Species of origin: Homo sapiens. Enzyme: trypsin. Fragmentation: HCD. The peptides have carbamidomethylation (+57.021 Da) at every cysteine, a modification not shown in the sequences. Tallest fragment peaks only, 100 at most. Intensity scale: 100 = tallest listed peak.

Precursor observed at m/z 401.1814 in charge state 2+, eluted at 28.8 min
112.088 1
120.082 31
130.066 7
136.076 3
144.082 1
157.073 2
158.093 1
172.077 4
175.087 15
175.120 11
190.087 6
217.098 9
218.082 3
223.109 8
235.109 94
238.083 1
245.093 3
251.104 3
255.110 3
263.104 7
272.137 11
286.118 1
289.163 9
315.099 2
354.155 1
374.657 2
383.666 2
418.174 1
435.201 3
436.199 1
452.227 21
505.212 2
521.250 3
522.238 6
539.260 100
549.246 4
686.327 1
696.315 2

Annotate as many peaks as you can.
175.120  y1
289.163  y2
452.227  y3
539.260  y4
686.327  y5
263.104  b2
158.093  y1-NH3
272.137  y2-NH3
435.201  y3-NH3
521.250  y4-H2O
522.238  y4-NH3
245.093  b2-H2O
235.109  a2
223.109  SY-CO internal
251.104  SY internal
112.088  R-NH3 immonium
120.082  F immonium
136.076  Y immonium

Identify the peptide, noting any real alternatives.
DFSYNR [99%]

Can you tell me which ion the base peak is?
The identity of the m/z 539.260 peak is y4: the last 4 residues (SYNR), charge 1+.

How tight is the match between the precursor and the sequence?
The theoretical value, m/z 401.1799, yields a relative error of +3.7 ppm.

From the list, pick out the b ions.
b2.

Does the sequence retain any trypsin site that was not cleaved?
No site was missed.